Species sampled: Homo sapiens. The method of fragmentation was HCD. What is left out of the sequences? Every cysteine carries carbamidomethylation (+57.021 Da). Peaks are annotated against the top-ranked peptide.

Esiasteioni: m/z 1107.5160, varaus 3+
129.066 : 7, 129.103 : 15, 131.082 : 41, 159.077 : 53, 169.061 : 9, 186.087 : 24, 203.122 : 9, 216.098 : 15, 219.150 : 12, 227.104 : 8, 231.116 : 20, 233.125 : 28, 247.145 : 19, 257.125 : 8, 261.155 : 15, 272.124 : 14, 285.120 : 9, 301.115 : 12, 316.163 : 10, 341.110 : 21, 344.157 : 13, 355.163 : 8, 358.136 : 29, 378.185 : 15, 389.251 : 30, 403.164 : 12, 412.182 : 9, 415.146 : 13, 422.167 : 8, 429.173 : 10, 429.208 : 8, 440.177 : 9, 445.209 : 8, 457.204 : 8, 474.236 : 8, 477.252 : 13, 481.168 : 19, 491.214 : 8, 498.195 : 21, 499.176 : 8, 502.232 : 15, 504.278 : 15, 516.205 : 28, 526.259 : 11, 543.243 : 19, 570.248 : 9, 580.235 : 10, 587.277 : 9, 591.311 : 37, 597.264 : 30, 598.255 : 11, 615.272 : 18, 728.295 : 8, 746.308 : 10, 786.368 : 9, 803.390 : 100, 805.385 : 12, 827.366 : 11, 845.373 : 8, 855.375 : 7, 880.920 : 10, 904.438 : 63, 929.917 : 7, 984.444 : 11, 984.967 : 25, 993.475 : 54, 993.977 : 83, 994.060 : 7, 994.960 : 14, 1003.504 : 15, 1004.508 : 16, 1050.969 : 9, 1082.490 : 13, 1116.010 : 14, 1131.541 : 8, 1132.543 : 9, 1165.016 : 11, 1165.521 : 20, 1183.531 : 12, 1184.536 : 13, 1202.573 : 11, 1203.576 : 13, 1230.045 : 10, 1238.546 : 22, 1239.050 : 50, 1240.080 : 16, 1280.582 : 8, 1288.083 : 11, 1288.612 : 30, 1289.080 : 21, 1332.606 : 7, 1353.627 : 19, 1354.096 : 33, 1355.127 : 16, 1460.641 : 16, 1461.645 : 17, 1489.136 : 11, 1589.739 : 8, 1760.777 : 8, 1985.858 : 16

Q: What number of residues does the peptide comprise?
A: 31 amino acid residues.

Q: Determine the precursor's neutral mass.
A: 3319.526 Da [(m/z − 1.00728) × 3].

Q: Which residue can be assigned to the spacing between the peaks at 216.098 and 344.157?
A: The spacing comes out at 128.059. That corresponds to glutamine (Q), residue mass 128.059.

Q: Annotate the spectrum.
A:
261.16: y2
131.08: y2++
389.25: y3
504.28: y4
591.31: y5
803.39: y7
904.44: y8
1003.50: y9
993.48: y18++
1353.63: y24++
159.08: b2
216.10: b3
344.16: b4
516.21: b6
615.27: b7
746.31: b8
129.10: y1-H2O
786.37: y7-NH3
984.97: y18-NH3++
498.20: b6-H2O
499.18: b6-NH3
597.26: b7-H2O
827.37: b9-H2O
316.16: a4
587.28: a7
257.13: int. AGQ
272.12: int. GDV
301.12: int. QGD
358.14: int. GQGD
378.19: int. MVF
403.16: int. GDVM
415.15: int. PDSD
429.21: int. EGNK
445.21: int. DVMV
477.25: int. VMVF
491.21: int. FVED
526.26: int. PEGNK
543.24: int. PDSDK
993.98: y18++ isotope
1004.51: y9 isotope

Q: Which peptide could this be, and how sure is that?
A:
#1 SAGQGDVMVFVEDPEGNKEEAQVTPDSDKNK (firm)

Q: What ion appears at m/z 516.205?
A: m/z 516.205 = b6; the first 6 residues (SAGQGD), charge 1+.

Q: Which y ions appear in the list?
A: y2, y3, y4, y5, y7, y8, y9, y18 and y24.

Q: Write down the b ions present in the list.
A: b2, b3, b4, b6, b7 and b8.

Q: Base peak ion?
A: mz=803.390; ion=y7; description=the last 7 residues (PDSDKNK), charge 1+